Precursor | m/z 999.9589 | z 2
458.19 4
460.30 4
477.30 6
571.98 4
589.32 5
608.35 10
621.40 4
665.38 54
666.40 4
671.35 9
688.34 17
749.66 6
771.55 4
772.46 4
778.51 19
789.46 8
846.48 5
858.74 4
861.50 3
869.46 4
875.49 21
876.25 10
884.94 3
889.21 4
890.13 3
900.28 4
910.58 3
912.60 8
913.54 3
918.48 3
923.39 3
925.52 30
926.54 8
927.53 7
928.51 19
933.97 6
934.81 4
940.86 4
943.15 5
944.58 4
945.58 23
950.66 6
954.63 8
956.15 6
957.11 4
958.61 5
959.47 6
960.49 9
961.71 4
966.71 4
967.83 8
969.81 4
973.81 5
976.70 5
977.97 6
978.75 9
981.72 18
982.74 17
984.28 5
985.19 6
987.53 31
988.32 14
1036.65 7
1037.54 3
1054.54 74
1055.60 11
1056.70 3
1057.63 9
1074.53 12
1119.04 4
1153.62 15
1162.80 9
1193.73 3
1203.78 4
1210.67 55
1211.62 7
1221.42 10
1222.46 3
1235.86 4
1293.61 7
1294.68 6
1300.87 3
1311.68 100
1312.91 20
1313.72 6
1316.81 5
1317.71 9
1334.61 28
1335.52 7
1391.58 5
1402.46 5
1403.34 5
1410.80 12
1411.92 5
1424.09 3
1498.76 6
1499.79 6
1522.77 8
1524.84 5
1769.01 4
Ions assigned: y4 477.30; y5 608.35; y6 665.38; y7 778.51; y8 925.52; y9 1054.54; y10 1153.62; y11 1210.67; y12 1311.68; y13 1410.80; y14 1524.84; y16 1769.01; y16++ 884.94; b5 589.32; b6 688.34; b7 789.46; b8 846.48; b9 945.58; b10 1074.53; b12 1334.61; b14 1522.77; y4-NH3 460.30; y12-H2O 1293.61; b6-NH3 671.35; b7-H2O 771.55; b7-NH3 772.46; b9-NH3 928.51; b12-NH3 1317.71; y6 13C 666.40; y8 13C 926.54; y9 13C 1055.60; y11 13C 1211.62; b12 13C 1335.52; y13 13C 1411.92
Sequence: MVDENVTGVEFIGMNTDK
P(correct): 99%
PTMs: none | Theoretical neutral mass: 1997.9074 Da | Precursor error: -2.1 ppm | Matched intensity: 58% | Organism: Butyrivibrio fibrisolvens | Observed mass: 1997.903 Da | Residues whose order the peaks leave open: M1-V2, D3-E4, N15-K18

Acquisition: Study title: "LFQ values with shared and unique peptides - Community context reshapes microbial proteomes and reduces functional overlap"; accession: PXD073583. Recorded for this sample: medium: YCFA medium. Digestion was done with trypsin. Fragmentation | CID. The fragment scans are low resolution (about ±0.5 m/z).